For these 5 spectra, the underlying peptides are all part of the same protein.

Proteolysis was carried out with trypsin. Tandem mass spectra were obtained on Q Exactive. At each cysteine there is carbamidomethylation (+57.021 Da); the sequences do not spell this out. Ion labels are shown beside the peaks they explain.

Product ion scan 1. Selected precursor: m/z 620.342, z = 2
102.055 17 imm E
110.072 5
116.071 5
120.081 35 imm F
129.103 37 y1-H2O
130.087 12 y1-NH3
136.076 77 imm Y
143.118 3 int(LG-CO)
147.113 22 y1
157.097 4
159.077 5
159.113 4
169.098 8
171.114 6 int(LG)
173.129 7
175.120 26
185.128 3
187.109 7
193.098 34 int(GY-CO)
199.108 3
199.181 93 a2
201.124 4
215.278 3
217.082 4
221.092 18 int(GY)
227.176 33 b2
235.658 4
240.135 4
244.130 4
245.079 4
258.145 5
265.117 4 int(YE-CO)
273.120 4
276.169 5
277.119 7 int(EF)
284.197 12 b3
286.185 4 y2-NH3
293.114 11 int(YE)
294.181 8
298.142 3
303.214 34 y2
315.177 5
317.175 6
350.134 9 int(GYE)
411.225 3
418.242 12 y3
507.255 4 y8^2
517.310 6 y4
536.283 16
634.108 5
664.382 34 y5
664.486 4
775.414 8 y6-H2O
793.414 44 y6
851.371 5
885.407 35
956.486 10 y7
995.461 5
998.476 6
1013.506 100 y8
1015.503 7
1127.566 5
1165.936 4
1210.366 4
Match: LLGYEFVDRK [very strong]

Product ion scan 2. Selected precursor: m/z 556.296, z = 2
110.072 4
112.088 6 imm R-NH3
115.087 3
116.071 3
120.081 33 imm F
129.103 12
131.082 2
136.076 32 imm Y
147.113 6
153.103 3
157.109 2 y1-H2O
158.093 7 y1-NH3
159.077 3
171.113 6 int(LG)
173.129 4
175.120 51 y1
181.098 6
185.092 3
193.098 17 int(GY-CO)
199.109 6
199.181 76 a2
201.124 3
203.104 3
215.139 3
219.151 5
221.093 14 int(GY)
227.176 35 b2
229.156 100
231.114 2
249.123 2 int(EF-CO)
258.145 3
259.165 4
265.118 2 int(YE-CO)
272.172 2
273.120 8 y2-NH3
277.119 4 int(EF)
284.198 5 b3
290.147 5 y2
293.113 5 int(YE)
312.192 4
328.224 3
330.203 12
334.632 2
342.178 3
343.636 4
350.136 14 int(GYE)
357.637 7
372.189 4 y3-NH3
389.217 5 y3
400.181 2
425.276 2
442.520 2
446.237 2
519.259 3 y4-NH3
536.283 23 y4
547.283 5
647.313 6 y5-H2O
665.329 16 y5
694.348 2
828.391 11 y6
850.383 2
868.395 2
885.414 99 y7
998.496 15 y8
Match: LLGYEFVDR [very strong]

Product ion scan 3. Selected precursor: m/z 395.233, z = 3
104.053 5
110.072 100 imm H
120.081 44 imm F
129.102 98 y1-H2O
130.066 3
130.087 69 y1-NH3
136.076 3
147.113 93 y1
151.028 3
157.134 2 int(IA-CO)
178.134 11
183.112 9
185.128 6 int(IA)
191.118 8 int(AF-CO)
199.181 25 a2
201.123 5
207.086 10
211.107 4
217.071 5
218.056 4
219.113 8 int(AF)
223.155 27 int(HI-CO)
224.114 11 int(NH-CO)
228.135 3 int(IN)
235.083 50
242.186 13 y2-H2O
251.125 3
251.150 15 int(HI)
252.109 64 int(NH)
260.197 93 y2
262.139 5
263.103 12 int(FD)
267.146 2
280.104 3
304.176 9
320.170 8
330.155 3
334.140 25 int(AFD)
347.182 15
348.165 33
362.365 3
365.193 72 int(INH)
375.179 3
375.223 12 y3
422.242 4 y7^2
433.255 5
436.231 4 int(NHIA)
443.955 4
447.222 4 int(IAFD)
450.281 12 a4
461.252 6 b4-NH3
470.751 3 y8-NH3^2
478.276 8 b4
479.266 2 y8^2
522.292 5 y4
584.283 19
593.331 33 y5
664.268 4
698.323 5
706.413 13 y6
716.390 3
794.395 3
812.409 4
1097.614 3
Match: IINHIAFDLK [very strong]

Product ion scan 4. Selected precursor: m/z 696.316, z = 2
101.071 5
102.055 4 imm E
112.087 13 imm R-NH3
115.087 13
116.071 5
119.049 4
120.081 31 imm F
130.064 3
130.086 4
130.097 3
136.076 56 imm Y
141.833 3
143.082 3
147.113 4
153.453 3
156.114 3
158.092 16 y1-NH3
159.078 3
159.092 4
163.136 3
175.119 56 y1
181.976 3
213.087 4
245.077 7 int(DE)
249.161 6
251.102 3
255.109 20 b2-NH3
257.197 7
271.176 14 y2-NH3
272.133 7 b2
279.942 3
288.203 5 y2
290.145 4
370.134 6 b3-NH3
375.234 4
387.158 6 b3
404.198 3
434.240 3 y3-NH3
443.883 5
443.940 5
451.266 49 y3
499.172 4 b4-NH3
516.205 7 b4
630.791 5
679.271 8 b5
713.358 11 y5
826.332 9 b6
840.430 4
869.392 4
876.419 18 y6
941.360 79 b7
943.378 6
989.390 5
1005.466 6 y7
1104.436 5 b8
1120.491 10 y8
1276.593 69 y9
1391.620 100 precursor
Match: DRDEYFDYLR [very strong]

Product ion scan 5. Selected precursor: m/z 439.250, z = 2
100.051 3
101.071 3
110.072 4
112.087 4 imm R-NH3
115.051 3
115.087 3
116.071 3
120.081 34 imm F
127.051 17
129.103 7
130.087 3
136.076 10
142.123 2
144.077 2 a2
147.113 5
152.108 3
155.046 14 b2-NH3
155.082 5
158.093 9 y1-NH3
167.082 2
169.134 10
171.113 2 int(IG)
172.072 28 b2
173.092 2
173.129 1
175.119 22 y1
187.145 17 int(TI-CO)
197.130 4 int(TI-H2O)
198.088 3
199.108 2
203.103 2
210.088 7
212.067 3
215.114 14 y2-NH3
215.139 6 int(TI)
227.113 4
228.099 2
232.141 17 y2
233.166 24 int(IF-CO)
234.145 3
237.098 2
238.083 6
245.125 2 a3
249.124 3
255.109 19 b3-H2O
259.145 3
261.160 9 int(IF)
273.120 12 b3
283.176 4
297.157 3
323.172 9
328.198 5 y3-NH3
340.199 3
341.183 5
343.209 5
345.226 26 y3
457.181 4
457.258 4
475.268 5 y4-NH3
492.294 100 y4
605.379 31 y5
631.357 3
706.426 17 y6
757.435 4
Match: GNTIFIGR [very strong]

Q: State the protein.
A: Phospholipid-binding domain protein (FUT82_12620, A0A0B7GWB4, Treponema phagedenis).

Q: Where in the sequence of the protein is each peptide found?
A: LLGYEFVDR (24-32), LLGYEFVDRK (24-33), DRDEYFDYLR (66-75), GNTIFIGR (85-92), IINHIAFDLK (207-216).

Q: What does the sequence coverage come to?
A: The coverage comes to 38 of 273 residues, or 14%.